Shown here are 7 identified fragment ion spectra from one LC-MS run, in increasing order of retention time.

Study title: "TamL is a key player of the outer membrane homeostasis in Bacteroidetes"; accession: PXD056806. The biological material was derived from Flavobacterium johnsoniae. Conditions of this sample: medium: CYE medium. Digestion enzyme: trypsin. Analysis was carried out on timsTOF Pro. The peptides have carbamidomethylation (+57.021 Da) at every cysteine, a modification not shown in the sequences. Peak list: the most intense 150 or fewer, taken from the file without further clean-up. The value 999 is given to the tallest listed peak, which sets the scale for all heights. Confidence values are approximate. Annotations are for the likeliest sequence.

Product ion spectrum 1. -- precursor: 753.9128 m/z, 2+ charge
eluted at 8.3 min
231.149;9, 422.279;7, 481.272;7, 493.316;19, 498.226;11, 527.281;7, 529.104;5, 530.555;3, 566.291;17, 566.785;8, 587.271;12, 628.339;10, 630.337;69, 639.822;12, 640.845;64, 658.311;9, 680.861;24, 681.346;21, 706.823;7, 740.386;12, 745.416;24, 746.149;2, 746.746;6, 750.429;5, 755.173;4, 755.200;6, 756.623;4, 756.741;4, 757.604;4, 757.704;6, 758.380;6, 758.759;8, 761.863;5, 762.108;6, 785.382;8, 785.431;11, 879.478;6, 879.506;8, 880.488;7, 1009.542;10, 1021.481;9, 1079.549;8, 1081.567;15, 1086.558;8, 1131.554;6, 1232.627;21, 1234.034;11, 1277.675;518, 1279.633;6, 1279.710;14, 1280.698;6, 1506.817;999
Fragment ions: 422.279 = y3 +FKK, 493.316 = y4 +A, 879.506 = y7 +EKE, 1277.675 = y11, 628.339 = b6, 1232.627 = b11, 680.861 = b12(2+) +K, 630.337 = y11-18(2+), 481.272 = b5-18, 745.416 = precursor-17(2+), 1506.817 = precursor
First choice: TKPTAEEKEAFKK (90%)
Theoretical neutral mass: 1505.8090 Da | Bonds covered: 6 of 12 | Source protein: LTXXQ motif family protein (SAMN05444388_11379, A0A1M5UB45) | Precursor neutral mass: 1505.811 Da

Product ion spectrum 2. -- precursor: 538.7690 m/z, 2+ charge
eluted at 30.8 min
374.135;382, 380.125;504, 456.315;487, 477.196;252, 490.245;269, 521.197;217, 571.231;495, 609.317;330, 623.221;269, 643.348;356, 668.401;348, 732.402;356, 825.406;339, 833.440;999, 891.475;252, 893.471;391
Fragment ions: 456.315 = y4, 732.402 = y6 +EM(+15.99), 833.440 = y7 +T, 668.401 = y6-64
First choice: NETEM(+15.99)VIPK (90%)
Theoretical neutral mass: 1075.5220 Da | Bonds covered: 3 of 8 | Source protein: Lipoprotein (SAMN05444388_106112, A0A1M5PZC4) | Precursor neutral mass: 1075.523 Da

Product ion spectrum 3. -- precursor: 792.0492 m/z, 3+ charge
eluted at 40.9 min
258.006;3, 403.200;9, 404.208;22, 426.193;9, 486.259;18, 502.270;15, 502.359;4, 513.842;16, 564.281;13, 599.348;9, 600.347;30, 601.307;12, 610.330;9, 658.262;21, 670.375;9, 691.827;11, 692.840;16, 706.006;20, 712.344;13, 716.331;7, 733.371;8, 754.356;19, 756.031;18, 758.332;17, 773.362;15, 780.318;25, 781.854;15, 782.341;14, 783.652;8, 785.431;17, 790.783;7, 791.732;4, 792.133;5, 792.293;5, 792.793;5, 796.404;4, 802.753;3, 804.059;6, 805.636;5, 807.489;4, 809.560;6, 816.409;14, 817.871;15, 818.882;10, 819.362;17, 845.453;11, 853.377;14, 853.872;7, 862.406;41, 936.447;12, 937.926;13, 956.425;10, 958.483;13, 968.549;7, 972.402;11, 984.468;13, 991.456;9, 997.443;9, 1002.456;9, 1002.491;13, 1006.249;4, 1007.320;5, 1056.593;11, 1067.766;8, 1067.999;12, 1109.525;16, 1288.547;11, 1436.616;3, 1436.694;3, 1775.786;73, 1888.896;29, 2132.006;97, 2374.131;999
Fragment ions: 403.200 = y3 +NNR, 733.371 = y6 +DSK, 862.406 = y7 +E, 991.456 = y8 +E, 781.854 = y12(2+), 1775.786 = y15 +AAA, 1888.896 = y16 +L, 1002.456 = y17(2+) +D, 2132.006 = y18 +K, 754.356 = y19(3+) +E, 486.259 = b4, 599.348 = b5 +L, 670.375 = b6 +A, 601.307 = y5-17, 716.331 = y6-17, 1288.547 = y10-17, 936.447 = y16-17(2+), 2374.131 = precursor
First choice: IEKDLAAAQEQWEEDSKNNR (90%)
Theoretical neutral mass: 2373.1197 Da | Bonds covered: 11 of 19 | Source protein: ATP-dependent Clp protease ATP-binding subunit ClpC (SAMN05444388_105331, A0A1M5PDC3) | Precursor neutral mass: 2373.126 Da

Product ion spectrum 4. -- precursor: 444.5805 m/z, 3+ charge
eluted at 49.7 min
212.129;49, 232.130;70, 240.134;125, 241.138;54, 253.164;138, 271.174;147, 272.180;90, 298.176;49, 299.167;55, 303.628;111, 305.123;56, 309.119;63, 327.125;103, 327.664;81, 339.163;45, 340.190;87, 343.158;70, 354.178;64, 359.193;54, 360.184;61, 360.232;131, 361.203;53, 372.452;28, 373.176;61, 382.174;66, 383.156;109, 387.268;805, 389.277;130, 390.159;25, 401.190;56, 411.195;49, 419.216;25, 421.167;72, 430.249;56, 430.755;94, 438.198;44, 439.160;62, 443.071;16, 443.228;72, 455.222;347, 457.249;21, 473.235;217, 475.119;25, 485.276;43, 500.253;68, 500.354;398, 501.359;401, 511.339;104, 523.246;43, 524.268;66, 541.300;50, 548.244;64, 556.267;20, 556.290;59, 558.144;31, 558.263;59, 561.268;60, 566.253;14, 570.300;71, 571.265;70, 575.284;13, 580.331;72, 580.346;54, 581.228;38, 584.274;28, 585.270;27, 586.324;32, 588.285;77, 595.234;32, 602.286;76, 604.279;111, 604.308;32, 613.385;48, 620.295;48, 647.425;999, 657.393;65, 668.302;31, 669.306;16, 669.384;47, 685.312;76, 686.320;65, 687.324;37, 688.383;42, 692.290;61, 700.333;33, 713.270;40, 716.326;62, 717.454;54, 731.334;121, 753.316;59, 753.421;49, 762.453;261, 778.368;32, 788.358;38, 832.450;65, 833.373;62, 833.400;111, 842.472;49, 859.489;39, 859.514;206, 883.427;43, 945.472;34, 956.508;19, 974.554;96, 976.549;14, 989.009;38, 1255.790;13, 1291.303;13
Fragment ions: 387.268 = y3 +VIR, 500.354 = y4 +I, 647.425 = y5 +F, 762.453 = y6 +D, 859.514 = y7 +P, 430.249 = y7(2+), 359.193 = b3 +TEK, 473.235 = b4 +N, 685.312 = b6 +PD, 343.158 = b6(2+), 945.472 = b8 +FI, 271.174 = y2-17, 842.472 = y7-17, 956.508 = y8-17, 455.222 = b4-18, 570.300 = b10-18(2+), 686.320 = b6 M+1, 687.324 = b6 M+2
First choice: TEKNPDFIVIR (99%)
Theoretical neutral mass: 1330.7245 Da | Bonds covered: 6 of 10 | Source protein: Aminopeptidase (SAMN05444388_11423, A0A1M5UJM0) | Precursor neutral mass: 1330.720 Da

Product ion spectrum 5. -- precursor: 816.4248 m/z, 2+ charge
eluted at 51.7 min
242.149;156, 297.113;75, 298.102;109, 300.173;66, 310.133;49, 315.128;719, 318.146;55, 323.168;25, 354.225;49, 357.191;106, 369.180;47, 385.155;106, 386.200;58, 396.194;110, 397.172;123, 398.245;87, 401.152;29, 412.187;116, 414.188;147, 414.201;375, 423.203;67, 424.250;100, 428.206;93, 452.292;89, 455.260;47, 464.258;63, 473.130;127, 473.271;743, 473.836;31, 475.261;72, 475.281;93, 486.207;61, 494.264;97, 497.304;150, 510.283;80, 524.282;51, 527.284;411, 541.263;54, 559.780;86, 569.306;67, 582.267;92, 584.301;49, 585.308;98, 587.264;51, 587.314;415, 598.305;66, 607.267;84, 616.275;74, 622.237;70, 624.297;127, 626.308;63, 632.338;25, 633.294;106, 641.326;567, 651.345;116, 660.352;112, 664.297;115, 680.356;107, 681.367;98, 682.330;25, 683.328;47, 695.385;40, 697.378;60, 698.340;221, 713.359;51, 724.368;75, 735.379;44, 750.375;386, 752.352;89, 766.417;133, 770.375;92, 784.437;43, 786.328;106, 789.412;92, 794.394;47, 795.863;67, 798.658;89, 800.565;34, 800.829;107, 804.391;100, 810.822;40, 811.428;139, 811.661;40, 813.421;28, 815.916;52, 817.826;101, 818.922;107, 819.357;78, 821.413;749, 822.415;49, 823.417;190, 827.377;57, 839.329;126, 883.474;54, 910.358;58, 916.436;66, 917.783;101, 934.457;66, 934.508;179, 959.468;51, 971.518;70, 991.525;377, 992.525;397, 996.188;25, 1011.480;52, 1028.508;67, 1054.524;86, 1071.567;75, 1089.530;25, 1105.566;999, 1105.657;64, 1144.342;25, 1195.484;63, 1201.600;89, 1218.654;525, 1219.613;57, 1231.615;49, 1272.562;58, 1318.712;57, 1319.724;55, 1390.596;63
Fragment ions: 473.271 = y4, 587.314 = y5 +N, 750.375 = y6 +Y, 821.413 = y7 +A, 934.508 = y8 +I, 991.525 = y9 +G, 1105.566 = y10 +N, 1218.654 = y11 +L, 315.128 = b3 +NAE, 414.201 = b4 +V, 527.284 = b5 +L, 641.326 = b6 +N, 698.340 = b7 +G, 811.428 = b8 +I, 455.260 = y4-18, 569.306 = y5-18, 804.391 = y7-17, 1201.600 = y11-17, 298.102 = b3-17, 396.194 = b4-18, 397.172 = b4-17, 624.297 = b6-17, 794.394 = b8-17, 1028.508 = b10-17, 386.200 = a4, 242.149 = internal GIA, 822.415 = y7 M+1, 992.525 = y9 M+1
First choice: NAEVLNGIAYNPQTK (99%)
Theoretical neutral mass: 1630.8315 Da | Bonds covered: 9 of 14 | Source protein: Glutamine cyclotransferase (BKM63_22030, A0A1J7CDB0) | Precursor neutral mass: 1630.835 Da

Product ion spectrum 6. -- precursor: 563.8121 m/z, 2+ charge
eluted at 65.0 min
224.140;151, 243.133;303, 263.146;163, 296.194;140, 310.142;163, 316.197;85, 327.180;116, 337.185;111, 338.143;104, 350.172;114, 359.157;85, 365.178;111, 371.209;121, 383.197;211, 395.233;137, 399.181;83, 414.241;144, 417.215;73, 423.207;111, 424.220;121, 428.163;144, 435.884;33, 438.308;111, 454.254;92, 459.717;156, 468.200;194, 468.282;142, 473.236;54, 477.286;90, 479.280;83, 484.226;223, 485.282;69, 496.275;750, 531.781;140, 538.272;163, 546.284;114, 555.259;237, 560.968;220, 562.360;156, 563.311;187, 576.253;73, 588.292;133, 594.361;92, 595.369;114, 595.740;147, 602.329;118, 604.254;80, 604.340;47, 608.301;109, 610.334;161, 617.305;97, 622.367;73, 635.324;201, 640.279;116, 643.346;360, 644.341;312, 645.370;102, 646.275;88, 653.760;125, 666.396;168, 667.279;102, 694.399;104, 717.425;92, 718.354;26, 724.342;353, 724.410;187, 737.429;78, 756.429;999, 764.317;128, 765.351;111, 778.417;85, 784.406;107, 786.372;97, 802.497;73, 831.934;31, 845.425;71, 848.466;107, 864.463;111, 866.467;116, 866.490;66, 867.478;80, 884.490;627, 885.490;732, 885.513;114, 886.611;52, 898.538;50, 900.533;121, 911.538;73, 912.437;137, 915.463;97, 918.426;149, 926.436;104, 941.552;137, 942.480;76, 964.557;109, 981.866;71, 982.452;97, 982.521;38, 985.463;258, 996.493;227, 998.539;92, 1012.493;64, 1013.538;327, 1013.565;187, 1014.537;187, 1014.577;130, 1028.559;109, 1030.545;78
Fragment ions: 395.233 = y3 +TFK, 496.275 = y4 +T, 643.346 = y5 +F, 756.429 = y6 +L, 884.490 = y7 +Q, 1013.538 = y8 +E, 243.133 = b2 +IE, 866.467 = y7-18, 996.493 = y8-17, 350.172 = internal FTT, 1014.537 = y8 M+1
First choice: IEQLFTTFK (99%)
Theoretical neutral mass: 1125.6070 Da | Bonds covered: 6 of 8 | Source protein: FAD:protein FMN transferase (SAMN05444388_1258, A0A1M5W805) | Precursor neutral mass: 1125.610 Da

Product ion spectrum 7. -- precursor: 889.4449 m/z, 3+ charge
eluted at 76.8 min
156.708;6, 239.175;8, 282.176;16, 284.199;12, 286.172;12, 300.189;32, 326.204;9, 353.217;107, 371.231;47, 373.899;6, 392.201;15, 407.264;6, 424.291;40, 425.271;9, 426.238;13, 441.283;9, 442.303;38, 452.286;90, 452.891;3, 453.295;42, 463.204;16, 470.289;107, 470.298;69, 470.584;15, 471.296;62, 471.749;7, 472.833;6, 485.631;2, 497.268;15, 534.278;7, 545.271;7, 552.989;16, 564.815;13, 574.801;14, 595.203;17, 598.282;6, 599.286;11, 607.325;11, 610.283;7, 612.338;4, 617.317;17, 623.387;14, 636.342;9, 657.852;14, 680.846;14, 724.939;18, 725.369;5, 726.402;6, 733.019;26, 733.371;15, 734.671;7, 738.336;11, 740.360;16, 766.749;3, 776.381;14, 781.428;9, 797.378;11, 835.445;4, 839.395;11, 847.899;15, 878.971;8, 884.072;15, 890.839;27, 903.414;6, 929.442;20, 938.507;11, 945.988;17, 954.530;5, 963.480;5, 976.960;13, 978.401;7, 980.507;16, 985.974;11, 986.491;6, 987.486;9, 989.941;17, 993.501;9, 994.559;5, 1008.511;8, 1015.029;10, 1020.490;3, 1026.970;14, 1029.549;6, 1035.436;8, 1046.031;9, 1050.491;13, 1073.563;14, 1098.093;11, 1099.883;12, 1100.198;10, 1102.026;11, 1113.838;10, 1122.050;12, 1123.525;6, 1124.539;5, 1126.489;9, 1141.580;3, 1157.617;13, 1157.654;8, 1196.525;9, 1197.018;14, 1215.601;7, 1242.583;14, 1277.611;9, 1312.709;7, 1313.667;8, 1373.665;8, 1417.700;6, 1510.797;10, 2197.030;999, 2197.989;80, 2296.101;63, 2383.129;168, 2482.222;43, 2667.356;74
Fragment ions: 725.369 = y6, 1123.525 = y10, 1373.665 = y12 +LH, 797.378 = y14(2+) +GY, 847.899 = y15(2+) +T, 929.442 = y16(2+) +Y, 985.974 = y17(2+) +L, 1050.491 = y18(2+) +E, 2197.030 = y19 +P, 2296.101 = y20 +V, 2383.129 = y21 +S, 2482.222 = y22 +V, 284.199 = b3 +LAV, 371.231 = b4 +S, 470.298 = b5 +V, 1242.583 = y11-18, 839.395 = y15-17(2+), 976.960 = y17-18(2+), 353.217 = b4-18, 452.286 = b5-18, 954.530 = b9-18, 442.303 = a5
First choice: LAVSVPELYTGYLHPGDEMSFNVK (90%)
Theoretical neutral mass: 2665.3098 Da | Bonds covered: 12 of 23 | Precursor neutral mass: 2665.313 Da